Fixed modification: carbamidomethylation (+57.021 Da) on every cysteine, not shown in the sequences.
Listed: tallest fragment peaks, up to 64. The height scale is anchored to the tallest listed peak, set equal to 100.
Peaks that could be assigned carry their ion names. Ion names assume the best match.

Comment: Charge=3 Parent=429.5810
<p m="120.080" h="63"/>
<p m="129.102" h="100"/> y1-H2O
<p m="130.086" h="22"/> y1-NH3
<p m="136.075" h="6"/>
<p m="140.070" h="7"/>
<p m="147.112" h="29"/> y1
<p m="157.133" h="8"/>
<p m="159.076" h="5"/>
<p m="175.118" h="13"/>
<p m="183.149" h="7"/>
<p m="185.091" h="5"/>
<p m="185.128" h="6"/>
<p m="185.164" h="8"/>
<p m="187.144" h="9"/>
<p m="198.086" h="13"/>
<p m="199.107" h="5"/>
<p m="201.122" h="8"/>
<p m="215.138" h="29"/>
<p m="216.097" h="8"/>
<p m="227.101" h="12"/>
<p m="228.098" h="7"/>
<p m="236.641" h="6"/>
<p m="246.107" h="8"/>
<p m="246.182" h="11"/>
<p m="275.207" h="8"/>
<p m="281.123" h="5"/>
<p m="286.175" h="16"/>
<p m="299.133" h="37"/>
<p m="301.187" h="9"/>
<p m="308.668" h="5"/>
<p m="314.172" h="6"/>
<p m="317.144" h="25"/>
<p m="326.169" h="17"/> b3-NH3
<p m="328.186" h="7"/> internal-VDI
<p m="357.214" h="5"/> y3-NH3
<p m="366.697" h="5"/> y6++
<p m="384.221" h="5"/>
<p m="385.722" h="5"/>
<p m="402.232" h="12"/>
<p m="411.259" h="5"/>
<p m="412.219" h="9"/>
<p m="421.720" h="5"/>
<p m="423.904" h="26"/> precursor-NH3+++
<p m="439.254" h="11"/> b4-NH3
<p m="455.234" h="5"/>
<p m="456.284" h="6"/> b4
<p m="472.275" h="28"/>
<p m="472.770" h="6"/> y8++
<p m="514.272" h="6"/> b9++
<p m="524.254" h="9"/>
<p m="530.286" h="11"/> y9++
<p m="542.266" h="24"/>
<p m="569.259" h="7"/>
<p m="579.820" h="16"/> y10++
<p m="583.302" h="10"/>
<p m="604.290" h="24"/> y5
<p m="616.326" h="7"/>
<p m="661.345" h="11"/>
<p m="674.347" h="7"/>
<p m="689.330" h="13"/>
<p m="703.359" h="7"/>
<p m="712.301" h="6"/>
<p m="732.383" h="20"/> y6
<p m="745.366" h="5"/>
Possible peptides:
- KVDIVKDDNLK, 99%
Modified residues: none | Monoisotopic mass: 1285.7242 Da | Precursor error: -2.3 ppm | Matched intensity: 37% | Bond coverage: 8 of 10 | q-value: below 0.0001 | Protein: Lon protease homolog, mitochondrial (lonp-1, O44952) | Location: 106-116 | Neutral mass: 1285.721 Da | Order taken from the database: D7-N9

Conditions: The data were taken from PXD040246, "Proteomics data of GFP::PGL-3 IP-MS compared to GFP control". Species: Caenorhabditis elegans. Sample conditions: material: embryos; treatment: heat stress (26 °C); extract: GFP-Trap immunoprecipitation. Enzyme used for proteolysis: trypsin. Measured on Orbitrap Exploris 480 (HCD).